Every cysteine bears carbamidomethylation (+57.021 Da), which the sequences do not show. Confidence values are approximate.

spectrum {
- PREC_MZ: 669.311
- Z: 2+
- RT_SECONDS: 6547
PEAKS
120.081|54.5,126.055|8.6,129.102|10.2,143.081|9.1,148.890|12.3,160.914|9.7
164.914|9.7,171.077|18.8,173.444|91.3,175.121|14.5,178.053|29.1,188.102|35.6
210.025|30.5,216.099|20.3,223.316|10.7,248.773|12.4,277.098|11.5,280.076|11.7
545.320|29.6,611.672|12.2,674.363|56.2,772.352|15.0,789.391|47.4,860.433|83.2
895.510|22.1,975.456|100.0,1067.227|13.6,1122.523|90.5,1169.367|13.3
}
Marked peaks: 175.12 y1 | 545.32 y4 | 674.36 y5 | 789.39 y6 | 860.43 y7 | 975.46 y8 | 1122.52 y9 | 216.10 b2 | 188.10 a2 | 120.08 imm(F)
Proposed sequence: NTFDADELWAR
ID confidence: almost certain, 99%
Mods: none; Molecular formula: C59H84N16O20; Matched intensity: 60%; Bond coverage: 7 of 10; Source protein: Unconventional prefoldin RPB5 interactor (Uri1, Q3TLD5); Location: 201-211; Protein's organism: Mus musculus

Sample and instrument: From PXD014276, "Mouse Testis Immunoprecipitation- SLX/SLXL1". Origin (species): Mus musculus. Sample details: material: testis lysate; treatment: SLX/SLXL1 antibody immunoprecipitation. The peptides result from digestion with trypsin. Ion dissociation was performed by HCD.